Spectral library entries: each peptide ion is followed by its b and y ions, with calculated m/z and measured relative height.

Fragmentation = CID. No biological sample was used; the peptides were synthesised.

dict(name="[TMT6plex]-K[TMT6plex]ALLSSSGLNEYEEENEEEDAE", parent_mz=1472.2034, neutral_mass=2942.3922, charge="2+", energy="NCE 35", peaks=[(587.428,14,"b1"),(658.465,10,"b2"),(771.549,16,"b3"),(779.964,9,"b11^2+"),(835.295,2,"y7"),(861.496,3,"b12^2+"),(884.633,17,"b4"),(926.017,15,"b13^2+"),(971.665,12,"b5"),(990.538,21,"b14^2+"),(1055.059,20,"b15^2+"),(1058.697,7,"b6"),(1093.380,1,"y9"),(1112.081,21,"b16^2+"),(1145.729,7,"b7"),(1176.602,26,"b17^2+"),(1202.751,9,"b8"),(1241.124,29,"b18^2+"),(1305.645,28,"b19^2+"),(1315.835,19,"b9"),(1363.158,100,"b20^2+"),(1385.486,3,"y11"),(1398.677,36,"b21^2+"),(1429.878,19,"b10"),(1558.921,19,"b11"),(1721.984,15,"b12"),(1851.026,16,"b13"),(1980.069,7,"b14")])

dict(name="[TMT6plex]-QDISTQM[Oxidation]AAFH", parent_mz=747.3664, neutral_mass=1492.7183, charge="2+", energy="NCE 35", peaks=[(303.145,64,"y2"),(358.229,16,"b1"),(374.182,20,"y3"),(411.184,4,"y7^2+"),(445.219,19,"y4"),(473.256,100,"b2"),(511.242,4,"y9^2+"),(586.340,70,"b3"),(592.255,11,"y5"),(673.372,37,"b4"),(720.313,10,"y6"),(774.419,14,"b5"),(821.361,5,"y7"),(902.478,33,"b6"),(908.393,12,"y8"),(1021.477,22,"y9"),(1049.513,12,"b7"),(1120.551,23,"b8"),(1136.504,5,"y10"),(1191.588,42,"b9"),(1338.656,33,"b10")])

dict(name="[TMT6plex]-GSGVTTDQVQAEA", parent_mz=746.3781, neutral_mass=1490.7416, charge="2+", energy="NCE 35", peaks=[(290.135,10,"y3"),(418.193,19,"y4"),(431.245,10,"b3"),(517.262,19,"y5"),(530.314,38,"b4"),(631.361,29,"b5"),(645.320,62,"y6"),(760.347,5,"y7"),(847.436,19,"b7"),(861.395,5,"y8"),(962.443,19,"y9"),(975.494,38,"b8"),(1074.563,100,"b9"),(1202.621,52,"b10"),(1273.659,29,"b11")])

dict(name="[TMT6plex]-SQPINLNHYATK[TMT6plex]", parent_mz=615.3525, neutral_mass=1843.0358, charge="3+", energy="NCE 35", peaks=[(317.202,2,"b1"),(376.276,14,"y1"),(424.745,15,"y5^2+"),(445.261,10,"b2"),(477.323,35,"y2"),(481.766,5,"y6^2+"),(538.309,4,"y7^2+"),(548.361,100,"y3"),(567.317,92,"b8^2+"),(595.330,6,"y8^2+"),(648.849,54,"b9^2+"),(655.398,12,"b4"),(684.367,34,"b10^2+"),(700.398,7,"y10^2+"),(711.424,59,"y4"),(769.441,13,"b5"),(848.483,6,"y5"),(882.525,11,"b6"),(962.526,3,"y6"),(996.568,27,"b7")])

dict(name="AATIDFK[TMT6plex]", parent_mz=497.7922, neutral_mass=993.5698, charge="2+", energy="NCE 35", peaks=[(244.129,13,"b3"),(357.213,18,"b4"),(376.276,82,"y1"),(426.755,34,"y5^2+"),(462.274,9,"y6^2+"),(472.240,34,"b5"),(523.344,54,"y2"),(619.309,19,"b6"),(638.371,100,"y3"),(751.455,19,"y4"),(852.503,3,"y5")])

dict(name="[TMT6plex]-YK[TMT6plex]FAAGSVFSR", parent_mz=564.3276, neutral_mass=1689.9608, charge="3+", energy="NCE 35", peaks=[(175.119,7,"y1"),(254.648,1,"y4^2+"),(262.151,5,"y2"),(362.193,20,"y7^2+"),(375.749,30,"b2^2+"),(393.234,14,"b1"),(397.711,8,"y8^2+"),(409.219,9,"y3"),(449.284,23,"b3^2+"),(471.246,24,"y9^2+"),(484.802,88,"b4^2+"),(508.288,19,"y4"),(520.321,71,"b5^2+"),(548.831,83,"b6^2+"),(592.347,83,"b7^2+"),(595.320,17,"y5"),(641.882,100,"b8^2+"),(649.875,55,"y10^2+"),(652.341,37,"y6"),(715.416,75,"b9^2+"),(723.378,45,"y7"),(750.491,12,"b2"),(758.932,57,"b10^2+"),(794.416,19,"y8"),(897.560,1,"b3"),(941.484,14,"y9"),(1039.634,1,"b5"),(1183.688,1,"b7")])

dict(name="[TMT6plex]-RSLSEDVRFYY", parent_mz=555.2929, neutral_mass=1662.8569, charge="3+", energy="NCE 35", peaks=[(182.081,2,"y1"),(193.639,2,"b1^2+"),(237.155,2,"b2^2+"),(337.213,3,"b4^2+"),(345.145,2,"y2"),(386.271,2,"b1"),(401.735,9,"b5^2+"),(431.708,3,"y6^2+"),(459.248,100,"b6^2+"),(473.303,5,"b2"),(508.782,3,"b7^2+"),(539.746,5,"y8^2+"),(586.387,2,"b3"),(586.833,3,"b8^2+"),(648.314,2,"y4"),(673.419,1,"b4"),(741.899,5,"b10^2+"),(747.382,35,"y5"),(862.409,5,"y6"),(917.489,1,"b6"),(991.452,2,"y7"),(1078.484,1,"y8"),(1191.568,1,"y9")])

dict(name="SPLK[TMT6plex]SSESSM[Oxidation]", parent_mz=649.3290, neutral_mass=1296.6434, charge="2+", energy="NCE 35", peaks=[(253.085,17,"y2"),(298.176,6,"b3"),(340.117,22,"y3"),(371.737,1,"b5^2+"),(415.253,5,"b6^2+"),(469.160,13,"y4"),(479.774,13,"b7^2+"),(500.745,6,"y7^2+"),(523.290,21,"b8^2+"),(556.192,17,"y5"),(557.287,58,"y8^2+"),(566.806,100,"b9^2+"),(605.813,18,"y9^2+"),(643.224,1,"y6"),(655.434,39,"b4"),(742.466,24,"b5"),(829.498,25,"b6"),(958.541,92,"b7"),(1000.482,20,"y7"),(1045.573,40,"b8"),(1113.566,4,"y8"),(1132.605,43,"b9")])

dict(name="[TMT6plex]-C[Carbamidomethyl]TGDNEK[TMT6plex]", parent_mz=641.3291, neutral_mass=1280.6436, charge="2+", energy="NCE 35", peaks=[(376.276,20,"y1"),(390.201,12,"b1"),(446.732,2,"y6^2+"),(491.249,8,"b2"),(505.318,4,"y2"),(548.270,4,"b3"),(619.361,100,"y3"),(663.297,66,"b4"),(734.388,3,"y4"),(777.340,4,"b5"),(791.410,12,"y5"),(892.457,22,"y6"),(906.382,21,"b6")])

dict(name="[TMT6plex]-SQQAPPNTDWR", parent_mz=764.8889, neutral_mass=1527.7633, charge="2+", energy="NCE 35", peaks=[(317.202,4,"b1"),(346.162,2,"y5^2+"),(361.198,96,"y2"),(445.261,6,"b2"),(476.225,1,"y3"),(573.319,29,"b3"),(606.791,1,"y10^2+"),(644.357,59,"b4"),(691.316,3,"y5"),(741.409,8,"b5"),(788.369,6,"y6"),(838.462,1,"b6"),(885.421,41,"y7"),(952.505,3,"b7"),(956.458,10,"y8"),(1053.553,3,"b8"),(1084.517,2,"y9"),(1168.580,100,"b9"),(1212.576,2,"y10"),(1354.659,4,"b10")])

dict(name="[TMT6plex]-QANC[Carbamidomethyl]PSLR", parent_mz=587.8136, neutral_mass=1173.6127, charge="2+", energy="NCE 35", peaks=[(175.119,23,"y1"),(288.203,13,"y2"),(358.229,59,"b1"),(373.684,4,"y6^2+"),(375.235,5,"y3"),(409.203,34,"y7^2+"),(429.266,28,"b2"),(472.288,40,"y4"),(543.309,68,"b3"),(632.318,23,"y5"),(703.339,97,"b4"),(746.361,40,"y6"),(800.392,12,"b5"),(817.398,100,"y7"),(887.424,55,"b6"),(1000.508,47,"b7")])

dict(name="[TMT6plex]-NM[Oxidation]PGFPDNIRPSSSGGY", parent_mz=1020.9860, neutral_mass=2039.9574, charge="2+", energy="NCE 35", peaks=[(344.213,15,"b1"),(383.156,1,"y4"),(470.188,2,"y5"),(491.249,13,"b2"),(557.220,19,"y6"),(625.294,1,"y12^2+"),(645.323,3,"b4"),(654.273,26,"y7"),(694.353,9,"b10^2+"),(698.828,2,"y13^2+"),(727.339,3,"y14^2+"),(742.880,3,"b11^2+"),(775.865,4,"y15^2+"),(786.396,6,"b12^2+"),(792.391,19,"b5"),(810.374,13,"y8"),(829.912,5,"b13^2+"),(849.383,4,"y16^2+"),(873.428,7,"b14^2+"),(889.444,2,"b6"),(901.938,5,"b15^2+"),(923.458,8,"y9"),(930.449,40,"b16^2+"),(1004.471,48,"b7"),(1037.501,100,"y10"),(1118.514,5,"b8"),(1231.598,8,"b9"),(1249.581,49,"y12"),(1387.699,9,"b10"),(1396.649,4,"y13"),(1453.671,4,"y14"),(1550.723,45,"y15"),(1697.759,2,"y16")])